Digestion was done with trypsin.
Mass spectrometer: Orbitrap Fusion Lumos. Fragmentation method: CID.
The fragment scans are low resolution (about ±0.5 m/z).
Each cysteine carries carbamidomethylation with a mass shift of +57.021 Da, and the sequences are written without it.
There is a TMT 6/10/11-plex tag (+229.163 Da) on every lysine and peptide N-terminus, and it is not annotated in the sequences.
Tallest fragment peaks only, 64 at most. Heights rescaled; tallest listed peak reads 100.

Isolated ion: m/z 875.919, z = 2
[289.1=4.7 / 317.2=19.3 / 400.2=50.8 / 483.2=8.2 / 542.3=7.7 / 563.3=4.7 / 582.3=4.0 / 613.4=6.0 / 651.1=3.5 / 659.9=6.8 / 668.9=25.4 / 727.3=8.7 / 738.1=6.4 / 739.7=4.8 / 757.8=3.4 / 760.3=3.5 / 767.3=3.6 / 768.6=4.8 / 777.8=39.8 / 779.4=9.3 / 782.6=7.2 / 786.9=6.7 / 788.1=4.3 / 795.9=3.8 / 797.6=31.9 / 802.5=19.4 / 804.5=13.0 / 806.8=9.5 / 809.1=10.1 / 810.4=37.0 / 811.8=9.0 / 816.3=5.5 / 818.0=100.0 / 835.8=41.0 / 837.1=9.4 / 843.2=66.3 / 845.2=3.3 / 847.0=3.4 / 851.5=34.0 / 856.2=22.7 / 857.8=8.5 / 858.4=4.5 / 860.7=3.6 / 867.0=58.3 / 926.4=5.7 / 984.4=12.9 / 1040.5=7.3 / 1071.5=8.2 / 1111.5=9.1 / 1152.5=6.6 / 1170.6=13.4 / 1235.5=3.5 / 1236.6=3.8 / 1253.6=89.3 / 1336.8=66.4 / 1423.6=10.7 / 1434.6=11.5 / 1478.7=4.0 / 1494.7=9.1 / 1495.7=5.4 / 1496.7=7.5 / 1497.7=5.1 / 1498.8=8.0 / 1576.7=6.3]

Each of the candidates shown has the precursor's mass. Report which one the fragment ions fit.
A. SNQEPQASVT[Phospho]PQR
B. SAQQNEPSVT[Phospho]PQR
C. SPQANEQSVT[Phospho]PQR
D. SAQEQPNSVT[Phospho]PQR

Select C (SPQANEQSVT[Phospho]PQR).

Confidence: 99%
What each peak is:
- a1+, 289.1
- b1+, 317.2
- y3+, 400.2
- y4-H3PO4+, 483.2
- b3+, 542.3
- y4-H2O+, 563.3
- y5-H3PO4+, 582.3
- b4+, 613.4
- y12-H3PO4++, 668.9
- b5+, 727.3
- y6+, 767.3
- y7-H3PO4+, 797.6
- prec-H2O++, 867.0
- y8-H3PO4+, 926.4
- b7+, 984.4
- y9-H3PO4+, 1040.5
- b8+, 1071.5
- y10-H3PO4+, 1111.5
- b9-H2O+, 1152.5
- b9+, 1170.6
- b10-H3PO4+, 1253.6
- y12+, 1434.6
- b12-H3PO4+, 1478.7
- b12+, 1576.7